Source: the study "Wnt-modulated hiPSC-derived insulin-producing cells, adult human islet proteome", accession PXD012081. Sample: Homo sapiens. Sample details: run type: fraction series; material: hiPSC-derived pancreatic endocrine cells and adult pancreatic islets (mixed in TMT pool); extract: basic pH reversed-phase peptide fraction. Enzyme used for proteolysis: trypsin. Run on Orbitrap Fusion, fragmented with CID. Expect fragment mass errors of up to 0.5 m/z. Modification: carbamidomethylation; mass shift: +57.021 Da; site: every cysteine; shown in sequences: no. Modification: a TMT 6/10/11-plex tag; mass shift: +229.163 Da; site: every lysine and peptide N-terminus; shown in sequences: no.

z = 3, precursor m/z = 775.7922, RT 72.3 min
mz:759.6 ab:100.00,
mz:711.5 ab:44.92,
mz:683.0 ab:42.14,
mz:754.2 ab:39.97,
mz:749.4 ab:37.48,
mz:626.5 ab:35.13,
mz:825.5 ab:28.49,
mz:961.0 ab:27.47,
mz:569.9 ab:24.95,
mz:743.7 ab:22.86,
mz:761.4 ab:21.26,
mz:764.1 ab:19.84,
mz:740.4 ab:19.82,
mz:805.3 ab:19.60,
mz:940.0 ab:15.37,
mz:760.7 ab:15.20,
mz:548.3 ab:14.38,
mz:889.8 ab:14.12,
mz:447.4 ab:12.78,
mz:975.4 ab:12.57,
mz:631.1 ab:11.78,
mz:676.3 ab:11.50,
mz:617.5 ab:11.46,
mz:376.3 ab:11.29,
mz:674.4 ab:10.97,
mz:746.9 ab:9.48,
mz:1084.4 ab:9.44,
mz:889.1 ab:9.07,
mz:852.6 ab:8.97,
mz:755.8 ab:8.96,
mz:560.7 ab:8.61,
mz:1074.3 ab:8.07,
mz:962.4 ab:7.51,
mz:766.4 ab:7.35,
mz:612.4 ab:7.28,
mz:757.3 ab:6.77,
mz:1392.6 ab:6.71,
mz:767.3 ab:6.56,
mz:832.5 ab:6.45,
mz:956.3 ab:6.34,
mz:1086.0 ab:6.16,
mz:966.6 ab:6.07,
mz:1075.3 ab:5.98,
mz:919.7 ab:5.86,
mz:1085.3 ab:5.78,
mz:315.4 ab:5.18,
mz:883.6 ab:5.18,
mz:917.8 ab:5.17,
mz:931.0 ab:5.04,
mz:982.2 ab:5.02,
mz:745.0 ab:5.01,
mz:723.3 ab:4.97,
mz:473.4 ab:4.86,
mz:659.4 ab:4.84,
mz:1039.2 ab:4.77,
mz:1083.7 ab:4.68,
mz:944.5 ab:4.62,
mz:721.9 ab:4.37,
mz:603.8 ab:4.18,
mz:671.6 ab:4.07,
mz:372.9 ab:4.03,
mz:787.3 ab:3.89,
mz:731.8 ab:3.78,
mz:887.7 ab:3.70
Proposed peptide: KTEGYTIIGVEQTAK
Certainty: 99%
Modifications: only the fixed ones
Calculated mass: 2324.3560 Da
Precursor mass error: -0.5 ppm
Protein: tRNA (guanosine(18)-2'-O)-methyltransferase TARBP1 (TARBP1, Q13395)
Organism: Homo sapiens
Observed mass: 2324.355 Da
Peak identities:
- y1, 376.3
- y2, 447.4
- y3, 548.3
- b6++, 569.9
- b7-H2O++, 617.5
- b7++, 626.5
- y4-NH3, 659.4
- b2-NH3, 671.6
- y4, 676.3
- b8++, 683.0
- b9++, 711.5
- b10++, 761.4
- y5, 805.3
- b11++, 825.5
- b12++, 889.8
- b13-H2O++, 931.0
- b13++, 940.0
- y7-NH3, 944.5
- b14-H2O++, 966.6
- b14++, 975.4